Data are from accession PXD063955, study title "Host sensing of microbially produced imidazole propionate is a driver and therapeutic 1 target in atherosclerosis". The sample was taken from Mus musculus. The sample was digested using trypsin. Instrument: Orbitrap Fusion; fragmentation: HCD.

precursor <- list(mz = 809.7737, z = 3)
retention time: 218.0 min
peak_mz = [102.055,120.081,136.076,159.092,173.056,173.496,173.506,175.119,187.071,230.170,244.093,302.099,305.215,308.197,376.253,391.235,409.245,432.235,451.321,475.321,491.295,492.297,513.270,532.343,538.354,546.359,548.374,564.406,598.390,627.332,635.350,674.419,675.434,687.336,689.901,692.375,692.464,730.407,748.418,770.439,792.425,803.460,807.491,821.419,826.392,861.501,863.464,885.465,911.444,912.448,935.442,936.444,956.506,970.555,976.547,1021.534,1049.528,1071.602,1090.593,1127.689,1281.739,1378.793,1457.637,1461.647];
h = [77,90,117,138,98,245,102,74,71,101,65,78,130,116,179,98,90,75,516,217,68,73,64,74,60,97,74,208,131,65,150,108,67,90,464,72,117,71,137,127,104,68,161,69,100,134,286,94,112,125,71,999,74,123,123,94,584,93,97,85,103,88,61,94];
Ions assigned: 451.321: y1, 564.406: y2, 692.464: y3, 807.491: y4, 970.555: y5, 1071.602: y6, 1281.739: y8, 1378.793: y9, 689.901: y9^2, 376.253: b1, 475.321: b2, 635.350: b3, 692.375: b4, 821.419: b5, 936.444: b6, 1049.528: b7, 675.434: y3-NH3, 1021.534: a7, 187.071: internal-GE, 244.093: internal-DQ, 302.099: internal-GED, 308.197: internal-LPP, 409.245: internal-PPLT, 687.336: internal-PPLTYD, 102.055: imm. E, 136.076: imm. Y, 305.215: cleaved tag
Best hit: (+304.21)-AVC(+57.02)GEDLPPLTYDQLK(+304.21), confident
Molecular formula: C96[13C]14H177N21[15N]4O33S | Precursor mass error: -0.8 ppm | Explained intensity: 57% | Backbone bonds with an ion: 14 of 15 | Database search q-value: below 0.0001 | Protein match: Lanosterol 14-alpha demethylase (Cyp51a1, Q8K0C4) | Position in protein: 343-358 | Measured neutral mass: 2426.299 Da | Order taken from the database: P9-L10